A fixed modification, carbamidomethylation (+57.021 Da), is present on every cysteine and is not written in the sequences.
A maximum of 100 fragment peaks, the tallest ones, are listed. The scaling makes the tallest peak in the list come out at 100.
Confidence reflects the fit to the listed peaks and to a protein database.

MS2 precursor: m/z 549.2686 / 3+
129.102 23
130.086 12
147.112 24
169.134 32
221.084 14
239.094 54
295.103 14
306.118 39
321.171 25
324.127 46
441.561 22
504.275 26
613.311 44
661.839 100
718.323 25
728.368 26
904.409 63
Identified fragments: 129.102 = y1-H2O+, 130.086 = y1-NH3+, 147.112 = y1+, 306.118 = b3-H2O+, 321.171 = y7++, 324.127 = b3+, 441.561 = y14+++, 504.275 = y6+, 613.311 = y13++, 661.839 = y14++, 718.323 = b7+, 728.368 = y8+
Top candidate: ADHPPAEVTSHAASGAK [90%]
Modified residues: none
Chemical formula: C69H108N22O25
Monoisotopic mass: 1644.7856 Da
Mass error: -1.0 ppm
Share of listed intensity explained: 70%
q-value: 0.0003
Organism: Homo sapiens

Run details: The sample is from Homo sapiens. Digestion: trypsin. Tandem mass spectra were obtained on Q Exactive Plus by means of HCD fragmentation.